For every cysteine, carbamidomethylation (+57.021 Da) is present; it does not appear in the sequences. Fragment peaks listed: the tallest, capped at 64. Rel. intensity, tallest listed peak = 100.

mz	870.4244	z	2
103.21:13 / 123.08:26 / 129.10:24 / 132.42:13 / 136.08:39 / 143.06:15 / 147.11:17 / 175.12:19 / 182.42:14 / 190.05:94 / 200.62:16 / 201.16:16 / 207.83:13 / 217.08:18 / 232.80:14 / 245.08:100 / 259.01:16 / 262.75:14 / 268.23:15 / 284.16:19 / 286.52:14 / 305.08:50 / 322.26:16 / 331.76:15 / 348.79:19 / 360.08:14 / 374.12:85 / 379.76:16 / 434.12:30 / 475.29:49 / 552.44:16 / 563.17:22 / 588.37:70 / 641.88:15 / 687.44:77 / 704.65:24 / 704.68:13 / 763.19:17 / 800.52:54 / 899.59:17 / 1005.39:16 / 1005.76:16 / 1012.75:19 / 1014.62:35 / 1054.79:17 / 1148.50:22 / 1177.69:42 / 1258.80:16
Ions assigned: {"internal DE": 245.08, "b1": 190.05, "internal DEE": 374.12, "y7": 687.44, "y6": 588.37, "y8": 800.52, "b2": 305.08, "y5": 475.29, "y11": 1177.69, "imm. Y": 136.08, "y10": 1014.62, "b3": 434.12, "y1-H2O": 129.10, "b4": 563.17, "internal DE-CO": 217.08, "y1": 147.11, "y9": 899.59}
Match: [Acetyl]-M[Oxidation]DEEYDVIVLGTGLK (99%)
Theoretical neutral mass: 1738.8335 Da
Intensity explained: 62%
Cleavages seen: 11 of 14
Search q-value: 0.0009
Observed mass: 1738.834 Da

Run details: Taxonomy: Nicotiana benthamiana. Sample conditions: material: leaf; extract: streptavidin-enriched biotinylated proteins; treatment: biotin labelling; method: Q Exactive HF, top7; pooled peak list. Peptides were produced with trypsin as the protease. Processing: isotope clusters collapsed and converted to charge 1; other peaks left as measured.